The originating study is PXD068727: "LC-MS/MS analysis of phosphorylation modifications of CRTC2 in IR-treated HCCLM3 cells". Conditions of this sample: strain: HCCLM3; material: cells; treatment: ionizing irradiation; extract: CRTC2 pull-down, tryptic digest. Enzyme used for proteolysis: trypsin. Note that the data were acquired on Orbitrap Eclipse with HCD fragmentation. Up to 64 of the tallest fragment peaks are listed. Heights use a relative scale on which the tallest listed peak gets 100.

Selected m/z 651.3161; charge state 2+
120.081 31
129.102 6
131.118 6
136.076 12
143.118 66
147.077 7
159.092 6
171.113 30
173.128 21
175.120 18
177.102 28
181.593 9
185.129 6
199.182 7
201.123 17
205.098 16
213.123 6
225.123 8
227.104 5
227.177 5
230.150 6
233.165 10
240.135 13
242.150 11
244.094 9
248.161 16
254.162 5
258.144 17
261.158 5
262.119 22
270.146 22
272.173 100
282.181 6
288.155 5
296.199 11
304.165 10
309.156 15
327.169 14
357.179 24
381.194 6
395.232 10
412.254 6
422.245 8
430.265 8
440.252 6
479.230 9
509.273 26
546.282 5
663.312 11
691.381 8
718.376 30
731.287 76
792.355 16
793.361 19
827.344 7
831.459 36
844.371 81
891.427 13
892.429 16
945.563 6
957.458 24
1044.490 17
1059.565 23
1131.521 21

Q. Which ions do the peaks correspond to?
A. F immonium 120.081 | y1-H2O 129.102 | a2 143.118 | b2 171.113 | LS-CO internal 173.128 | LL-CO internal 199.182 | LS internal 201.123 | LL internal 227.177 | a3 230.150 | b3-H2O 240.135 | y2 248.161 | b3 258.144 | NF internal 262.119 | LSS-H2O internal 270.146 | LSS internal 288.155 | b4-H2O 327.169 | y3 395.232 | b5-H2O 440.252 | y7++ 479.230 | y4 509.273 | y5 731.287 | b7 793.361 | y6-NH3 827.344 | y6 844.371 | y7 957.458 | y8 1044.490 | y9 1131.521

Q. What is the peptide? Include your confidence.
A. GLSSLLC[Cysteinyl]NFTK (90%)

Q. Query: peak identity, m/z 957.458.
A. m/z 957.458 is identified as y7, representing the last 7 residues (LLCNFTK), charge 1+.